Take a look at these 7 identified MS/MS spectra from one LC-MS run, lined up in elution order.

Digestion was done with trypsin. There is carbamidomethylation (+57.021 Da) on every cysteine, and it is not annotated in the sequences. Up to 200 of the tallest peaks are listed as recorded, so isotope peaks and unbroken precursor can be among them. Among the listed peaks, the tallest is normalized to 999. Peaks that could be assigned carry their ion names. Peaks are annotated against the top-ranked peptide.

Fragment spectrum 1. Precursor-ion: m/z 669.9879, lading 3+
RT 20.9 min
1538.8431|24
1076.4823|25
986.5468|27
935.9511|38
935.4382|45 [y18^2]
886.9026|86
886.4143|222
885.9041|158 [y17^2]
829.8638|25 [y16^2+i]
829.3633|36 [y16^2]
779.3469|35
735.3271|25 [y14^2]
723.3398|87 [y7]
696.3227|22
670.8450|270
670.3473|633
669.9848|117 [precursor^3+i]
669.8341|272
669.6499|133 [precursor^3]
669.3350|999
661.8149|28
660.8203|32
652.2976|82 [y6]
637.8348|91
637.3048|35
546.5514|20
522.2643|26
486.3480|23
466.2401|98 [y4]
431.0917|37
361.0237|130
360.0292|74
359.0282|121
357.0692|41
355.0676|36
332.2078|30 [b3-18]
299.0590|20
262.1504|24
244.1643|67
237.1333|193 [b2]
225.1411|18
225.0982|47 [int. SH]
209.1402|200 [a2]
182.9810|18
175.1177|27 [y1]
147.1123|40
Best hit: HVLTSHEQGASHAADGYAR as its M+1 isotope
Est. probability: 0.90
Alternatives: none

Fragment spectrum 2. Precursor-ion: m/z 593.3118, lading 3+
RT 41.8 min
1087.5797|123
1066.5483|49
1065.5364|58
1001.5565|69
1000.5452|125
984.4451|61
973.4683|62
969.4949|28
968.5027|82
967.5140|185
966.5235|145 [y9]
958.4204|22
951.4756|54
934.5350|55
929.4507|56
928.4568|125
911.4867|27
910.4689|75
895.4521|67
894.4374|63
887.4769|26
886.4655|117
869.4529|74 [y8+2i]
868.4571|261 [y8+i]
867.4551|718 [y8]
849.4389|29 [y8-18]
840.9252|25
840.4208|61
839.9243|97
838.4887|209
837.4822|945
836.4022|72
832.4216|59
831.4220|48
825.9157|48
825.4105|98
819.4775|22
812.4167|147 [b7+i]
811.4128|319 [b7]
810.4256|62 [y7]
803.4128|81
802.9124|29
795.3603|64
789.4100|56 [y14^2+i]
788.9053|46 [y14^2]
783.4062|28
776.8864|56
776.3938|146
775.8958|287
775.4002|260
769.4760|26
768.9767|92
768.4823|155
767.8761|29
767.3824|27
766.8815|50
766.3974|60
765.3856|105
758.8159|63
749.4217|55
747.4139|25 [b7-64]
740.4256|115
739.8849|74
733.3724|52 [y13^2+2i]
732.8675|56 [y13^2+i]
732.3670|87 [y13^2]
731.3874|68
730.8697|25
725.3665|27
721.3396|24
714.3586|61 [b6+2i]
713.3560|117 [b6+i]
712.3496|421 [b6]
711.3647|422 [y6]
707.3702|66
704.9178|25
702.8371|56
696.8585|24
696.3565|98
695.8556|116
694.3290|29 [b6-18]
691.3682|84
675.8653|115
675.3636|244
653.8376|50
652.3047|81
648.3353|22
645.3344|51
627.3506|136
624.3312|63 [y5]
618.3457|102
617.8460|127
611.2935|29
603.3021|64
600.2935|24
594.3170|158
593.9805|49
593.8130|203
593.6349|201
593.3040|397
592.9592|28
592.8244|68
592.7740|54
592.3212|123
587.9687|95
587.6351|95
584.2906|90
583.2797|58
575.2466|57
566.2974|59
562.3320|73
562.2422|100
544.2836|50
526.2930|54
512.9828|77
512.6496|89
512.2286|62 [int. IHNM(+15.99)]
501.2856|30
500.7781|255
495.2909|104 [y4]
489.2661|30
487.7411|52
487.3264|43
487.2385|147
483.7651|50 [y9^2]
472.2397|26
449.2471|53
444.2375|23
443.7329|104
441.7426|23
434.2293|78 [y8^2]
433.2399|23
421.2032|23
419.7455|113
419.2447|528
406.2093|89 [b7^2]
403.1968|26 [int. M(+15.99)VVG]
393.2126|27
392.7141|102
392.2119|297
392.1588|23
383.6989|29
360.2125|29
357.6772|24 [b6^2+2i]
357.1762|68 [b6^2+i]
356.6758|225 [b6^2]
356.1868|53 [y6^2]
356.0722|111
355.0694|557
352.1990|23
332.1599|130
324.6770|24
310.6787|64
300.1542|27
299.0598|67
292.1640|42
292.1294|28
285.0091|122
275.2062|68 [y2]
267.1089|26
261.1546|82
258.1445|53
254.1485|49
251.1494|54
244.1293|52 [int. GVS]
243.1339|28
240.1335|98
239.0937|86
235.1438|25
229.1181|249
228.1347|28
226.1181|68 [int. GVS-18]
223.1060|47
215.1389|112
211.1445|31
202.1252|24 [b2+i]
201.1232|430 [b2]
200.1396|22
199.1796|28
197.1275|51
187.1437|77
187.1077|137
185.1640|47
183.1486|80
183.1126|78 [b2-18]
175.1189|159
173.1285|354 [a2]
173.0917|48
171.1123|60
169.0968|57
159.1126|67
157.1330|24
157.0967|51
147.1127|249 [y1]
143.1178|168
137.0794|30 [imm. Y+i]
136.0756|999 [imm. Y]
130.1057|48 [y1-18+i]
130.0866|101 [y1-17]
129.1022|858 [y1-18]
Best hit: SLIHNM(+15.99)VVGVSEGYKK as its M+1 isotope
Est. probability: 0.85
Alternatives: something else (0.15)

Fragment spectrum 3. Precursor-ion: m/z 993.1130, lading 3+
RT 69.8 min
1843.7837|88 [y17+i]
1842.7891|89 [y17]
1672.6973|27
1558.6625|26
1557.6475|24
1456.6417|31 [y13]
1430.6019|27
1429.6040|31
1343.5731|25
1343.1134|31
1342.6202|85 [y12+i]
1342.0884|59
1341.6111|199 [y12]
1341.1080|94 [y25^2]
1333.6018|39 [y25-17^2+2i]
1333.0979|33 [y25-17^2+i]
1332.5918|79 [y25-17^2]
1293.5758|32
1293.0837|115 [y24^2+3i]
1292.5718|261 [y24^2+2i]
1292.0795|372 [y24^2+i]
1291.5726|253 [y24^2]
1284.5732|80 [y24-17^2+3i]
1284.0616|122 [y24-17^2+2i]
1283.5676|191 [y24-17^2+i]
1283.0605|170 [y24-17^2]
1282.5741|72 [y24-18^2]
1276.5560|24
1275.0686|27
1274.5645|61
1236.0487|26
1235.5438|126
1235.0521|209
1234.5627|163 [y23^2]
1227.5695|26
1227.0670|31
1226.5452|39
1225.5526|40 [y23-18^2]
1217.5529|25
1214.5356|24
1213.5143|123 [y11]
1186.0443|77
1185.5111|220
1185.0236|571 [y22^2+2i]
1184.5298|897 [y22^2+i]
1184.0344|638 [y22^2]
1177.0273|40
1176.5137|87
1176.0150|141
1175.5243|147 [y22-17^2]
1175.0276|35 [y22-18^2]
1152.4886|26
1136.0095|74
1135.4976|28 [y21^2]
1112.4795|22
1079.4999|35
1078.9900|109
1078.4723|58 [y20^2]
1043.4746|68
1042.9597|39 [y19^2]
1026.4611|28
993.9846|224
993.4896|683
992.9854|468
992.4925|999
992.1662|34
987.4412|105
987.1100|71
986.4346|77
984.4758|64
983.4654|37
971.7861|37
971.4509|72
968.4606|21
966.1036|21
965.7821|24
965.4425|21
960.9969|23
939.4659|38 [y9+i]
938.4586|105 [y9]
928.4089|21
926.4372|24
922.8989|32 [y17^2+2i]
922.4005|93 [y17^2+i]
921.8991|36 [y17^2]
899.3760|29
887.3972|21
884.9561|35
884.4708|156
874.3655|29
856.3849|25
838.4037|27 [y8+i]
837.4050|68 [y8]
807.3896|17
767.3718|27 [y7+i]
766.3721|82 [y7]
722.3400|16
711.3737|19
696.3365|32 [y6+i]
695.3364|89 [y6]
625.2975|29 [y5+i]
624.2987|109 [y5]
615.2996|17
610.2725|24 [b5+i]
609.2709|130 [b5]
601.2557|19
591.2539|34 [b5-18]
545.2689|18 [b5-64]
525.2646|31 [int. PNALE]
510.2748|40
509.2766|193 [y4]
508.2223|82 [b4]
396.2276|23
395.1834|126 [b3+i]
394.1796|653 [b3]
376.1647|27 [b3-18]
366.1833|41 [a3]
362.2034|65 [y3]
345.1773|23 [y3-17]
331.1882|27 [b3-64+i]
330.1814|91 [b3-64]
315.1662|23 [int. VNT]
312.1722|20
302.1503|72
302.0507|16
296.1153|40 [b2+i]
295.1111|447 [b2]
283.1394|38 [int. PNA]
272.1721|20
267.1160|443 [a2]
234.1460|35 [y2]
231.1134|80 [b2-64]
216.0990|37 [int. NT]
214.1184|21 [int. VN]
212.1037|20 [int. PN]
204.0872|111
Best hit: M(+15.99)FVNTPNALEGNNTDKCDTAAADFQSK as its M+2 isotope
Est. probability: 0.99
Alternatives: none

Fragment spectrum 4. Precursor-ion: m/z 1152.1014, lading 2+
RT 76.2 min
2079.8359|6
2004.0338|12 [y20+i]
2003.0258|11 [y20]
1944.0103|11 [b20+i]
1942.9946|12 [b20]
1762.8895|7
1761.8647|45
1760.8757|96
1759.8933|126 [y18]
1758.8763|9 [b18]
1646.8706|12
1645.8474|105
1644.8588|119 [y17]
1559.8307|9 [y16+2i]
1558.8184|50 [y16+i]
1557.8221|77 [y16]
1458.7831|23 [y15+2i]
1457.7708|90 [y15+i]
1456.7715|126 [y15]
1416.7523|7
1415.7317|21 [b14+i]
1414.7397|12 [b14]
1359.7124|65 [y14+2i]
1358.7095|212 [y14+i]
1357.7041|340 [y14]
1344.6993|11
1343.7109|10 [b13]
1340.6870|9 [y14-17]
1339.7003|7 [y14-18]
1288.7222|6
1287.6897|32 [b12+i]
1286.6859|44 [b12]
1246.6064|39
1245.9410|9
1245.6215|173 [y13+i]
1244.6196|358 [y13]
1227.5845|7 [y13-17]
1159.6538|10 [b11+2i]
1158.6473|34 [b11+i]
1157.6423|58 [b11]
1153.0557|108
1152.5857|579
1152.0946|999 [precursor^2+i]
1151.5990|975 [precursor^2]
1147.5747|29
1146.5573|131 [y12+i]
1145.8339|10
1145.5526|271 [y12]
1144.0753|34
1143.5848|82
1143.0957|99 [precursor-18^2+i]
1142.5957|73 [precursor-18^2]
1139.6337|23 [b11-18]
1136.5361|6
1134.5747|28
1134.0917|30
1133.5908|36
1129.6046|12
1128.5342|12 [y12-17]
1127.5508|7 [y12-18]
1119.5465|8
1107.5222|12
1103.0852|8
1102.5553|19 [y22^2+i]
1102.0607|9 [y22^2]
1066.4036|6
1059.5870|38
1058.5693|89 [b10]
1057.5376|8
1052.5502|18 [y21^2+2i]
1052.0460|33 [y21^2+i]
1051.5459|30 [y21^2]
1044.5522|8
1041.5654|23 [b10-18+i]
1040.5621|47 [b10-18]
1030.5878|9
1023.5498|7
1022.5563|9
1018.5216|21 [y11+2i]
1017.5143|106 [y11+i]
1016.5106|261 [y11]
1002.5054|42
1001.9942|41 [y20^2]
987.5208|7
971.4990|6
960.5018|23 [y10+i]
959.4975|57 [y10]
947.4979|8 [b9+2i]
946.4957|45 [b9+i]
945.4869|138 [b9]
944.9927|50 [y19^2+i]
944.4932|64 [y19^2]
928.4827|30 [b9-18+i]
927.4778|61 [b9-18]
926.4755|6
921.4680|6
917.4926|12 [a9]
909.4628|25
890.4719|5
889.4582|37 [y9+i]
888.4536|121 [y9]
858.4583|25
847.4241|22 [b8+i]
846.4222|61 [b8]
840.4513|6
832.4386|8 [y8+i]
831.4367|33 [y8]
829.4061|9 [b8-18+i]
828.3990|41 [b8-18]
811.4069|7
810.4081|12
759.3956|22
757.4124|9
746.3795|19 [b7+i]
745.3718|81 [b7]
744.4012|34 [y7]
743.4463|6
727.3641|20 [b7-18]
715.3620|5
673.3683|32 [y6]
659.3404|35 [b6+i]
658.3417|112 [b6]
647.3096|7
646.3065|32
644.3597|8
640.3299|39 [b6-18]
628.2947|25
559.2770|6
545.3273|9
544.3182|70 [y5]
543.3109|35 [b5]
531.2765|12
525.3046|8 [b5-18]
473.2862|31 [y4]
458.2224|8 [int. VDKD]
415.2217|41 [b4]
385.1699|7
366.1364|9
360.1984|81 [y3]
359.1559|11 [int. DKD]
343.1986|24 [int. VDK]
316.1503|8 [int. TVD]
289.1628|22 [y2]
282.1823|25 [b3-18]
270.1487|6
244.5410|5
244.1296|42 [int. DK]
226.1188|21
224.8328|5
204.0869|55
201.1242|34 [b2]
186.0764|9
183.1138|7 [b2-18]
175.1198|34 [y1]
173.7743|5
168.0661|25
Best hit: VTVDKDSTVIVEGAGSAEAIANR as its M+1 isotope
Est. probability: 0.99
Alternatives: none

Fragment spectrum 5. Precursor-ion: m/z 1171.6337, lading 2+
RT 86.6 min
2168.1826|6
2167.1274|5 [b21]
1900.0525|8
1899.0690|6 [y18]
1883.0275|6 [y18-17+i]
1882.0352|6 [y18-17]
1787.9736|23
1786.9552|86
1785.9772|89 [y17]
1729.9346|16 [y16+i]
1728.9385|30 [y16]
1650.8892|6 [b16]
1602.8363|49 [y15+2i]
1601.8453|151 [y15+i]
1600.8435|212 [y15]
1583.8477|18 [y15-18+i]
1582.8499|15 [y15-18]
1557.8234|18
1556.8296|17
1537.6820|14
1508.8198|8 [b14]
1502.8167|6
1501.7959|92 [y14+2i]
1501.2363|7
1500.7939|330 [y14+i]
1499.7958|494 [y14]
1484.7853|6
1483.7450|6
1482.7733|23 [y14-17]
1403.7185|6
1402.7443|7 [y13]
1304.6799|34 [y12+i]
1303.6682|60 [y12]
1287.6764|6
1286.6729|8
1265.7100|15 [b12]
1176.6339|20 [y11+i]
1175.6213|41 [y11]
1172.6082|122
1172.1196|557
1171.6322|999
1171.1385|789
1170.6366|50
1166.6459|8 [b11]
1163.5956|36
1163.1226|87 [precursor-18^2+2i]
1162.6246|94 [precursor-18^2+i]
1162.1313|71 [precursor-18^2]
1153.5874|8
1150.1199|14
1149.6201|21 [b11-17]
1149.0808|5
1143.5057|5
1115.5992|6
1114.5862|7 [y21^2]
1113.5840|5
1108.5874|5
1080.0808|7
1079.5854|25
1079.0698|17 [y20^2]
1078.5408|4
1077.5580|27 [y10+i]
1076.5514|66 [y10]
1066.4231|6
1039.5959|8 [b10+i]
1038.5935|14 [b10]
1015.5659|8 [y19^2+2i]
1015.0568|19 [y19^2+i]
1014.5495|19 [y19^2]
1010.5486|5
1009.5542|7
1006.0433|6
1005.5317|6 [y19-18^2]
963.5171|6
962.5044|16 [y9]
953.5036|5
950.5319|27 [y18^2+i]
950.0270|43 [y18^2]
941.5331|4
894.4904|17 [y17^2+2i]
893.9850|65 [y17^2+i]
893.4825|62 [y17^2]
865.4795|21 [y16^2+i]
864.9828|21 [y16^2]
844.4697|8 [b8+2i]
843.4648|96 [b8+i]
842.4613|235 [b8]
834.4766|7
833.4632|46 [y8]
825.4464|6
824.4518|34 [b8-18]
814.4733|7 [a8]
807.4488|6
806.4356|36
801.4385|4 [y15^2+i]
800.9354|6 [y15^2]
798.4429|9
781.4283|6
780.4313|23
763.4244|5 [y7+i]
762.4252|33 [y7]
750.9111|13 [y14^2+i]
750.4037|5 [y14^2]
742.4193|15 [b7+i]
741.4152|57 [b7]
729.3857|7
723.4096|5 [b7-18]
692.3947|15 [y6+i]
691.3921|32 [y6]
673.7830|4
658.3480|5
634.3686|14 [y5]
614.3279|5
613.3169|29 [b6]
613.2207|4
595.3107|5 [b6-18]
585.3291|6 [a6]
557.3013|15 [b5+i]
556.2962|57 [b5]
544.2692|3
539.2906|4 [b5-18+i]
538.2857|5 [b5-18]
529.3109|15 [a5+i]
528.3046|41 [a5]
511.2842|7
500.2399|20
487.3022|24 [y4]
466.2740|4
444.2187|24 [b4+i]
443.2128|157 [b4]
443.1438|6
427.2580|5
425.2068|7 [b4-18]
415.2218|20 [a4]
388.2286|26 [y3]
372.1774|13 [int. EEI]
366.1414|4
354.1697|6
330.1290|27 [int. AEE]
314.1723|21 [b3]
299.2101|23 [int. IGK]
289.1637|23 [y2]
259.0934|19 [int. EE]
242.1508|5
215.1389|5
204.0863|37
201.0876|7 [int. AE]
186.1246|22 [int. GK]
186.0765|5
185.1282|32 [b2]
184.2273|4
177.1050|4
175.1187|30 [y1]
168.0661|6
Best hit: IAEEIGKTPVQVNEAAGFVVNR as its M+1 isotope
Est. probability: 0.99
Alternatives: none

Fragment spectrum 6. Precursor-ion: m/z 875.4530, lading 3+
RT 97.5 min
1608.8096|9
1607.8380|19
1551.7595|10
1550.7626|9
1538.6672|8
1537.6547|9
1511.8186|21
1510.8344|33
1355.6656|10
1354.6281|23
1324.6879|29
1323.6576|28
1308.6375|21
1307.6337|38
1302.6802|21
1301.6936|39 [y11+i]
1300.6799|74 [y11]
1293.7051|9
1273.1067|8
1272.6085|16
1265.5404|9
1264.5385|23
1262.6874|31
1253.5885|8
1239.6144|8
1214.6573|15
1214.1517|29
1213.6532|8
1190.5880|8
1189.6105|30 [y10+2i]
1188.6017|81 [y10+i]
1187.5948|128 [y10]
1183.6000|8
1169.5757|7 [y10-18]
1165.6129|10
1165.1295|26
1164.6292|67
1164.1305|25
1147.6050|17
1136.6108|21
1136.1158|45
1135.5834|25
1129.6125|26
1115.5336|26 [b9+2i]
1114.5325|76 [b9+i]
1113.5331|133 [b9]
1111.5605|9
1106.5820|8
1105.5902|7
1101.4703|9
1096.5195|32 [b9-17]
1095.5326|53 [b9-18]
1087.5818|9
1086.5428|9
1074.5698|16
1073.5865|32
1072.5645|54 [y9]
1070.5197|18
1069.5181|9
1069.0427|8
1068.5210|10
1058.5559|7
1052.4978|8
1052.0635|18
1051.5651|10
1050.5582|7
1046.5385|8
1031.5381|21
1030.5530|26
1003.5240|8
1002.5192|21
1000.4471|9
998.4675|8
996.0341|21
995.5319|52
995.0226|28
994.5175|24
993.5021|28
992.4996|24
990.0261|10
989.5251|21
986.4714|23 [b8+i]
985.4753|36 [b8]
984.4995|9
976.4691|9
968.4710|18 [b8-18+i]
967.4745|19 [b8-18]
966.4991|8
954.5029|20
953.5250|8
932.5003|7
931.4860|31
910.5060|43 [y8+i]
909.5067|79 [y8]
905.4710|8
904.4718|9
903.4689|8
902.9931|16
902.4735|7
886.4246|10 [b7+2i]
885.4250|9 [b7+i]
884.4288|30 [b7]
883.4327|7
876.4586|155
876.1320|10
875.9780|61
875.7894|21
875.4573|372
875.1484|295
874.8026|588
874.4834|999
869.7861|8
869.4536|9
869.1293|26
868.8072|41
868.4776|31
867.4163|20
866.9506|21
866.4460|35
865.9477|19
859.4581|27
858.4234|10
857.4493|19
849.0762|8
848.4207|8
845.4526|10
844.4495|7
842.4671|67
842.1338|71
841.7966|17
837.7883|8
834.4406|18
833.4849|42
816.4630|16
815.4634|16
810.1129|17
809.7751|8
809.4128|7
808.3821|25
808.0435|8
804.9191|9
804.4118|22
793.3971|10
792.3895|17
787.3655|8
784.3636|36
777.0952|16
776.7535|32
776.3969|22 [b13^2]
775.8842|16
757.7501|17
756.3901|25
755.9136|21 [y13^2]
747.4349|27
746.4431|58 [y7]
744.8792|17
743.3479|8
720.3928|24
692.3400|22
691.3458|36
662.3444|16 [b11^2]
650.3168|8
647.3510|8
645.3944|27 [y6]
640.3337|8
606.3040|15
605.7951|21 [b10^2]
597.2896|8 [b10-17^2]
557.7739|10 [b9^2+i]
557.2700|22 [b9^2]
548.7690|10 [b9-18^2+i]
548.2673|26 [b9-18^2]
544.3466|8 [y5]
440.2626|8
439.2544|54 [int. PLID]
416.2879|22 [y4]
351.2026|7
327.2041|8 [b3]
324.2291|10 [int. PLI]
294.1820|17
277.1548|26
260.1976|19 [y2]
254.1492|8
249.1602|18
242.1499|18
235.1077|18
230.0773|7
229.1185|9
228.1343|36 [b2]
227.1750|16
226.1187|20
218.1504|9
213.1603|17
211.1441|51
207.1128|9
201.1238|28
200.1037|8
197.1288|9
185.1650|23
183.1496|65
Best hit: LNVYHEQTQPLIDYYTTQGVLK as its M+1 isotope
Est. probability: 0.99
Alternatives: none

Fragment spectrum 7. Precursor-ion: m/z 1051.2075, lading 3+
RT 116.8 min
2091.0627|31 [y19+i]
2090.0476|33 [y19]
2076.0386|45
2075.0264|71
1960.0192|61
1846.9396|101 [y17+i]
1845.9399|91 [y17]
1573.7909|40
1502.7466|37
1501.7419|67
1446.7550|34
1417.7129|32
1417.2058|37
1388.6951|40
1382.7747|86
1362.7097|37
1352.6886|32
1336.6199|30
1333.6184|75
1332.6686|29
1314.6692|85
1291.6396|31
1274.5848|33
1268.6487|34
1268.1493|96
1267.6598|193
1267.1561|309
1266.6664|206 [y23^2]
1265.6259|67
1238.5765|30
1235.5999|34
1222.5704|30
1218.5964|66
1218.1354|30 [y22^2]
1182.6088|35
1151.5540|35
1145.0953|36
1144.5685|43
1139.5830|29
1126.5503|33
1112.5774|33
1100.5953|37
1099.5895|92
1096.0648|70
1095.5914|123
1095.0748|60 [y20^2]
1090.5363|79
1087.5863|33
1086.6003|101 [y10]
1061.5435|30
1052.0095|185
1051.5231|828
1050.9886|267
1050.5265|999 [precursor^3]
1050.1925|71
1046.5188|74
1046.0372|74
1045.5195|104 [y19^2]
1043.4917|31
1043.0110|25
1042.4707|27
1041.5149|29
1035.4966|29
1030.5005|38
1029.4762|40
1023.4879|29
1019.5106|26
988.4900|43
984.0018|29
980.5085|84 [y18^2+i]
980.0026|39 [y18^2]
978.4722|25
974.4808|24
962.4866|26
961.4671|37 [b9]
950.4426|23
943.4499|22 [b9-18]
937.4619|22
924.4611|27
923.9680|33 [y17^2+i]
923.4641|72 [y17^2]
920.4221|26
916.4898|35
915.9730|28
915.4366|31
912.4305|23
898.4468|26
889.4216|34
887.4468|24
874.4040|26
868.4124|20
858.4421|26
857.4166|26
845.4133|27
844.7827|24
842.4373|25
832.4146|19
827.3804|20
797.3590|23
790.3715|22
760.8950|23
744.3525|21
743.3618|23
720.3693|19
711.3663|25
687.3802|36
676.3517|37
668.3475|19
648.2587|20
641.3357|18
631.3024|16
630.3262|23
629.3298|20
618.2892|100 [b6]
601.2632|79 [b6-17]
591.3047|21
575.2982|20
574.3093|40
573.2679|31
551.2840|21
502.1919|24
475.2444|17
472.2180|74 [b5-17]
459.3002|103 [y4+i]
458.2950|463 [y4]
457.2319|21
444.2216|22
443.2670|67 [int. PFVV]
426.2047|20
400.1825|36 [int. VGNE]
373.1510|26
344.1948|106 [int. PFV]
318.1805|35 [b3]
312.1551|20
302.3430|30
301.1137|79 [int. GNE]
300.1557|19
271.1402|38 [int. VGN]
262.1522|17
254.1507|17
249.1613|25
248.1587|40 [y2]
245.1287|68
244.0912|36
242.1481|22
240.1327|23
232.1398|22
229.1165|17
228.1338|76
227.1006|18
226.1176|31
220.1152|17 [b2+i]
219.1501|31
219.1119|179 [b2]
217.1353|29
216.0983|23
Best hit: AFVGNEPFVVMLGDDLMDITNDKAVPLTK as its M+2 isotope
Est. probability: 0.90
Alternatives: none